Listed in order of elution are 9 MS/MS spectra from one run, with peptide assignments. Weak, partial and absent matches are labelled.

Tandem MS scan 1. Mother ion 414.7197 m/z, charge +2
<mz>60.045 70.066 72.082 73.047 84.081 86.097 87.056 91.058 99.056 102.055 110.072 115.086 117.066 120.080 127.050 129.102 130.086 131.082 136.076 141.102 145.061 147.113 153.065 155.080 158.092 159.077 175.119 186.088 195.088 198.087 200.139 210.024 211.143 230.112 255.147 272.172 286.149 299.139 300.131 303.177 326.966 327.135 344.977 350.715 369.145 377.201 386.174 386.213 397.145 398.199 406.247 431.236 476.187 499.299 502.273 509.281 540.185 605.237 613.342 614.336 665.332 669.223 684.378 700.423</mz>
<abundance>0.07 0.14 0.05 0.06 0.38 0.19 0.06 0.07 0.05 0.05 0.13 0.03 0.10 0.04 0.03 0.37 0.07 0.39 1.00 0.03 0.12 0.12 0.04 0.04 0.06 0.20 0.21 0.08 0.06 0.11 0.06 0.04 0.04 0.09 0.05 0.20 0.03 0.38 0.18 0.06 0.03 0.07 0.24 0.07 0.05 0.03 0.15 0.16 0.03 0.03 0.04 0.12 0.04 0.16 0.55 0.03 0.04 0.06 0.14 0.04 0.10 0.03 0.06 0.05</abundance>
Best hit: GSANINPR
ID confidence: 0.95
Molecular formula: C33H57N13O12 | Calculated monoisotopic mass: 827.4250 Da | Precursor mass error: -0.1 ppm | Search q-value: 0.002 | Order not fixed by the main ion series: G1-S2
Peak annotations: immonium S at 60.045, immonium P at 70.066, immonium L/I at 86.097, immonium N at 87.056, a2 at 117.066, b2-H2O at 127.050, b2 at 145.061, y1-NH3 at 158.092, y1 at 175.119, b3-H2O at 198.087, y2-NH3 at 255.147, y2 at 272.172, y7-H2O++ at 377.201, y3 at 386.213, y4 at 499.299, y5 at 613.342, y6 at 684.378

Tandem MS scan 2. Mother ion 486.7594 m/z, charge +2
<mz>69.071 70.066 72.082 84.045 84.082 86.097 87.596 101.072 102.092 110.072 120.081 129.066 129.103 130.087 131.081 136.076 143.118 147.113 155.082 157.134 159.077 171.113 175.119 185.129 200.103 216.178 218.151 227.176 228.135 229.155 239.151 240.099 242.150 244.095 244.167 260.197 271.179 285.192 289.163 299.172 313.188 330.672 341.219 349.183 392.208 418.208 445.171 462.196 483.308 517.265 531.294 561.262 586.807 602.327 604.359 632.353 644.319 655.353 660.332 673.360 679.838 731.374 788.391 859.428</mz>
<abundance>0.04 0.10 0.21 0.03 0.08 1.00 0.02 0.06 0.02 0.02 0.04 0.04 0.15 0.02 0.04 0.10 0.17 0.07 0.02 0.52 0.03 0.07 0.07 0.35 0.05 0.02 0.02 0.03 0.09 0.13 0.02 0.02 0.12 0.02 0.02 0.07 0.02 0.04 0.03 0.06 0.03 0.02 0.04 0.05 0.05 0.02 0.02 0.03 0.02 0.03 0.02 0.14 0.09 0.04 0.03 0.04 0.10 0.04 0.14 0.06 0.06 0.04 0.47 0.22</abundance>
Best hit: IAGAVVRGDD
ID confidence: 0.90
Molecular formula: C40H69N13O15 | Calculated monoisotopic mass: 971.5036 Da | Precursor mass error: +0.7 ppm | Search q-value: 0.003 | Order not fixed by the main ion series: R7-D10
Peak annotations: immonium V at 72.082, immonium L/I at 86.097, int. AG-CO at 101.072, int. AG at 129.066, int. AV-CO at 143.118, a2 at 157.134, int. AV at 171.113, b2 at 185.129, int. AGA at 200.103, int. GAV at 228.135, b3 at 242.150, a4 at 285.192, int. AGAV at 299.172, b4 at 313.188, y6++ at 330.672, y4-NH3 at 445.171, y4 at 462.196, y5 at 561.262, y6 at 660.332, y7 at 731.374, y8 at 788.391, y9 at 859.428

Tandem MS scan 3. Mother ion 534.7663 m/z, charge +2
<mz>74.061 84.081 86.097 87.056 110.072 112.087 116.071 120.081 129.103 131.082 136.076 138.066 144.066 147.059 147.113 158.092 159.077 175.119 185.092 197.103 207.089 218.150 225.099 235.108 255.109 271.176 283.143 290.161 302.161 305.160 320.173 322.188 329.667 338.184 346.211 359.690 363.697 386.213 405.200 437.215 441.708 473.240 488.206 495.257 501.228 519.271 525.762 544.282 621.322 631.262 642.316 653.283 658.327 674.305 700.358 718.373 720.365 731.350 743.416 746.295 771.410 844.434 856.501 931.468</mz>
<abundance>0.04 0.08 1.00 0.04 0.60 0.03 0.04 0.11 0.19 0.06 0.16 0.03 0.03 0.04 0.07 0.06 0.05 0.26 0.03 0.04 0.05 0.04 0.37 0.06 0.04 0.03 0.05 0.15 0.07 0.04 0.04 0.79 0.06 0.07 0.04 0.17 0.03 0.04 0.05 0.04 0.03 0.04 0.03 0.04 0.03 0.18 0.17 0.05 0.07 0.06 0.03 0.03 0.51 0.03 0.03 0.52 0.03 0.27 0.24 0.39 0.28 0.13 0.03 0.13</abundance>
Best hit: HSLPDGLC(cam)R(me)
ID confidence: 0.85
Molecular formula: C44H73N15O14S | Calculated monoisotopic mass: 1067.5182 Da | Precursor mass error: -0.2 ppm | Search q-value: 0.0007 | Order not fixed by the main ion series: P4-D5, G6-L7, C8-R9
Peak annotations: immonium L/I at 86.097, immonium H at 110.072, a2 at 197.103, b2-H2O at 207.089, b2 at 225.099, b3-H2O at 320.173, b3 at 338.184, y4 at 519.271, precursor-H2O++ at 525.762, b7 at 720.365, y6 at 731.350, y7 at 844.434, y8 at 931.468

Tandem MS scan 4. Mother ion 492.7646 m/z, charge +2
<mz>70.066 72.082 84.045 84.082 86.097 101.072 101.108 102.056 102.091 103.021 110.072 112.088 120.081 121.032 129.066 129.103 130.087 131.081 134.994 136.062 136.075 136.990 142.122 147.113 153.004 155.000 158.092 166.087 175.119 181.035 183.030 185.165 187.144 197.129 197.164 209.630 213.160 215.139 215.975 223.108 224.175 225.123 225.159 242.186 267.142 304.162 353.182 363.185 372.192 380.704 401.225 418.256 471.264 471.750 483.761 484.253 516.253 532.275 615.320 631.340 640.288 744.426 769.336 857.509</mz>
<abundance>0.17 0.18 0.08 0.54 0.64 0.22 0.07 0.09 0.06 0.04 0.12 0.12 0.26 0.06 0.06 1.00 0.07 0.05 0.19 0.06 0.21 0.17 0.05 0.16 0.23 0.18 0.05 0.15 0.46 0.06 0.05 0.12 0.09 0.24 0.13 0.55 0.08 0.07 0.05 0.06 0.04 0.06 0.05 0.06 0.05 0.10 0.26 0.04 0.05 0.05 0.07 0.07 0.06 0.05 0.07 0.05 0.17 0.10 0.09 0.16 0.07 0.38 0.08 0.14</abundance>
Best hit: no confident match

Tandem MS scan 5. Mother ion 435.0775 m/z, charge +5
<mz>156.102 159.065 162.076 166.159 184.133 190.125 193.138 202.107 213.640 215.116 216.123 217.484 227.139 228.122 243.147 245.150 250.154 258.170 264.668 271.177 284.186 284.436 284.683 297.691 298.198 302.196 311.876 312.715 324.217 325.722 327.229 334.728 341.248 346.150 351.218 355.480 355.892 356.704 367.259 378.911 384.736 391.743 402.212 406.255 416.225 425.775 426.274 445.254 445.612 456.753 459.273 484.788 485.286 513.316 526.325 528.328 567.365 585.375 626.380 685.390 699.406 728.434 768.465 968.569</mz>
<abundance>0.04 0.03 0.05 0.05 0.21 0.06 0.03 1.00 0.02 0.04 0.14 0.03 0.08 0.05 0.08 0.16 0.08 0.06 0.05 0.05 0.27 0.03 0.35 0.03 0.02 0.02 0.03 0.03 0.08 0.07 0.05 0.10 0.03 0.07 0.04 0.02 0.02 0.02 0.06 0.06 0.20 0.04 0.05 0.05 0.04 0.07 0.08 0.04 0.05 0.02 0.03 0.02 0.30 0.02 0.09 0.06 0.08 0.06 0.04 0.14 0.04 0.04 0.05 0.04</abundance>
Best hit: no confident match

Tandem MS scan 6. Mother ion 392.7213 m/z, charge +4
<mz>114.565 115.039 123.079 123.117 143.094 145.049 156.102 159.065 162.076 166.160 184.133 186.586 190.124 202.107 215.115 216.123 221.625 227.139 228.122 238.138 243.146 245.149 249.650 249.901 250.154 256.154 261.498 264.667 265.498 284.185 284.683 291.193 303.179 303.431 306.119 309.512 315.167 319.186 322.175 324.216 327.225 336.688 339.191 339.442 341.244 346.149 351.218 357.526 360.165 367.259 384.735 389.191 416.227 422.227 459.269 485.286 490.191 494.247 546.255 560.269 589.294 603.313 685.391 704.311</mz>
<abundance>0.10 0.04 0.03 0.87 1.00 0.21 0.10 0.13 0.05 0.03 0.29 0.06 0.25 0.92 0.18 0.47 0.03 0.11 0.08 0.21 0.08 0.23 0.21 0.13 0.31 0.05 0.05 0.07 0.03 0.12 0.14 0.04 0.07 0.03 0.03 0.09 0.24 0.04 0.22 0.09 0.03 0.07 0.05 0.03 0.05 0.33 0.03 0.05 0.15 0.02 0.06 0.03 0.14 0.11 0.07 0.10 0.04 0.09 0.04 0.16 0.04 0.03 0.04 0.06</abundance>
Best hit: no confident match

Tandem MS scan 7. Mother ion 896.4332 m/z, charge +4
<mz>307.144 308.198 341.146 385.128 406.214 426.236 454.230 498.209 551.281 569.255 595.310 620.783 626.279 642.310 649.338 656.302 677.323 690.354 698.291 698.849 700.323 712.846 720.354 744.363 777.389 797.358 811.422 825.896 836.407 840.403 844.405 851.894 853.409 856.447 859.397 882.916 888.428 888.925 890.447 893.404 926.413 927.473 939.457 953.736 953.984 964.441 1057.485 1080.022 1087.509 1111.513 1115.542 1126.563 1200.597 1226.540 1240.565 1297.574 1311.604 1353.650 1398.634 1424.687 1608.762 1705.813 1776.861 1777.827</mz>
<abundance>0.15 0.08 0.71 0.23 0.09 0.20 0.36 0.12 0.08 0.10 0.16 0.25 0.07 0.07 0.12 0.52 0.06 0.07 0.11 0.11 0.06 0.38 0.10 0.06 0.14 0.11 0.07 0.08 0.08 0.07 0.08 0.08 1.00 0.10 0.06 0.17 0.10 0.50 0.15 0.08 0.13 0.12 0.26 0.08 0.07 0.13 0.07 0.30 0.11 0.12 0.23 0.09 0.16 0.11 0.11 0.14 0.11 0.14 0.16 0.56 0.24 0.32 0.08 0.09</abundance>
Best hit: no peptide assigned

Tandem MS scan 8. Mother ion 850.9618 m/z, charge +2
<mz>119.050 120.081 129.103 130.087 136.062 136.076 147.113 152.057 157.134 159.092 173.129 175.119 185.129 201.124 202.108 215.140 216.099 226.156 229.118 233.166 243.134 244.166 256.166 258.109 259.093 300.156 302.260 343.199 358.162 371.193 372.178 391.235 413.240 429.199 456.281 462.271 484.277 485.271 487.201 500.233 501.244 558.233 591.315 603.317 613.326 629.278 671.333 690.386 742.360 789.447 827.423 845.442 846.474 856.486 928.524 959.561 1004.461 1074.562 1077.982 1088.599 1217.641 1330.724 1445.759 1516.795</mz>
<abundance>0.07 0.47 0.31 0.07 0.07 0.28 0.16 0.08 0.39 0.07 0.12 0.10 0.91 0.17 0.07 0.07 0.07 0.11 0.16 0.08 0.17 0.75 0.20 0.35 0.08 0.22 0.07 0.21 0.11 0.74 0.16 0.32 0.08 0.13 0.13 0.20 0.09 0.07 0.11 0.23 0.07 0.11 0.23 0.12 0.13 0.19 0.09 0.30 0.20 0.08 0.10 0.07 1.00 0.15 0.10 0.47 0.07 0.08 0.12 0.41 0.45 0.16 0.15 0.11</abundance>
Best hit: unknown

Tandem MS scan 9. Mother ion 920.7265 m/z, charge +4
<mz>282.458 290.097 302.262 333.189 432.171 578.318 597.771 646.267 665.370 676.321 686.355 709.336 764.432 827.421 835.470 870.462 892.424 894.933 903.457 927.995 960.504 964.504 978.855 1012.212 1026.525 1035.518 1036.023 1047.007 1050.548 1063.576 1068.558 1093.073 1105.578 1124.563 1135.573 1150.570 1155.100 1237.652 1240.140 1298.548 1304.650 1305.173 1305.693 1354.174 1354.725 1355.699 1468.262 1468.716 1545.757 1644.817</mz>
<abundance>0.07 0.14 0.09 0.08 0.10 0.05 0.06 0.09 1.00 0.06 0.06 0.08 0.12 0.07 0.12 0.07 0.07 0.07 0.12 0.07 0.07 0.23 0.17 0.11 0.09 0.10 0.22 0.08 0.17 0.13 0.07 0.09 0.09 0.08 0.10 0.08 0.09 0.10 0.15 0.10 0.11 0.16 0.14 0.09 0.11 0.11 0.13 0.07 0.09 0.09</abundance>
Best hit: no confident match

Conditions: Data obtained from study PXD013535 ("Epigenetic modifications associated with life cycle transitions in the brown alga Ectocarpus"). Sample from Ectocarpus siliculosus. Recorded for this sample: strain: Ec32; material: histones from isolated nuclei; extract: acid-extracted histones, SDS-PAGE gel band, protease digest. Digested with trypsin. Mass spectrometer Q Exactive HF-X, fragmentation HCD.